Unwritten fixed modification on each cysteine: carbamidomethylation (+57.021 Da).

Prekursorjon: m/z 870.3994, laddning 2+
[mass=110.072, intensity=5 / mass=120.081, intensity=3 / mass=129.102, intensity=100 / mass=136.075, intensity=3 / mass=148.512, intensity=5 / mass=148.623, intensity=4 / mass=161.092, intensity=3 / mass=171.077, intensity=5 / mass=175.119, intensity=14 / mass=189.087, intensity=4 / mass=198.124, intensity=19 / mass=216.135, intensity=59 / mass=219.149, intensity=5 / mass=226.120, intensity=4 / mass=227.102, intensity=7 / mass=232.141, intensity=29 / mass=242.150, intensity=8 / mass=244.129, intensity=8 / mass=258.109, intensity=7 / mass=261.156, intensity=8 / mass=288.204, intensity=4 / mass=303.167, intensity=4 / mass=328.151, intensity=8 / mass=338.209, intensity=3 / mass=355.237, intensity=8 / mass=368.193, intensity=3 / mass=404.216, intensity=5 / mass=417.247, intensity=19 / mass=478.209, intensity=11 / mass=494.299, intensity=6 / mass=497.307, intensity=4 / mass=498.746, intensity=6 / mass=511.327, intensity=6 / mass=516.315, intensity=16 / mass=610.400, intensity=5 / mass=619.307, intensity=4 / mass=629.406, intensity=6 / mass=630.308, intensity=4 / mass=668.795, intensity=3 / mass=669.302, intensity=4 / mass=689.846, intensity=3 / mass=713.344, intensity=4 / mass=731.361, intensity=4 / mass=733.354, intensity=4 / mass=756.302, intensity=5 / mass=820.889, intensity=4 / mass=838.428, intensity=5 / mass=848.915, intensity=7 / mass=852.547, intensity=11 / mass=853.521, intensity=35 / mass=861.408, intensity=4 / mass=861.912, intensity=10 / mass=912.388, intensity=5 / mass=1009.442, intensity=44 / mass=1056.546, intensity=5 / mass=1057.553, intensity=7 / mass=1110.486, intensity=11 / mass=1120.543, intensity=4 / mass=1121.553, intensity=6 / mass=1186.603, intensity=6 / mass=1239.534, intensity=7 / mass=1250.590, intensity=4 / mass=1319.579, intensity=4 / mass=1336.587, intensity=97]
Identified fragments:
immonium Y 136.075
a2 161.092
b2-H2O 171.077
y1 175.119
b2 189.087
y2 232.141
b3-H2O 258.109
int. SSK 303.167
int. PET 328.151
b4 404.216
y4 478.209
b6 630.308
y12 2+ 668.795
y12 2+ 13C 669.302
b7-H2O 713.344
b7 731.361
y6 756.302
y8 912.388
y9 1009.442
y10 1110.486
y11 1239.534
y12 1336.587
ID: TSSKPETPGVYDMDGR [99%]
Elemental formula: C72H114N20O28S
Monoisotopic mass: 1738.7832 Da
Precursor mass error: +0.6 ppm
Explained intensity: 39%
Cleavages seen: 10 of 15
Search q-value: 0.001
Taxon: Homo sapiens
Observed mass: 1738.784 Da
Termini: one end was not made by the enzyme

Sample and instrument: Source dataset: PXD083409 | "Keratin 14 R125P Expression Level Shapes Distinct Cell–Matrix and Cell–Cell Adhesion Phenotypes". Organism: Homo sapiens. Conditions of this sample: material: integrin adhesion complexes from keratinocytes; time: 72 h culture; extract: DTBP-crosslinked integrin adhesion complex isolation, in-gel trypsin digestion. The digestion used trypsin. Spectra from Q Exactive HF.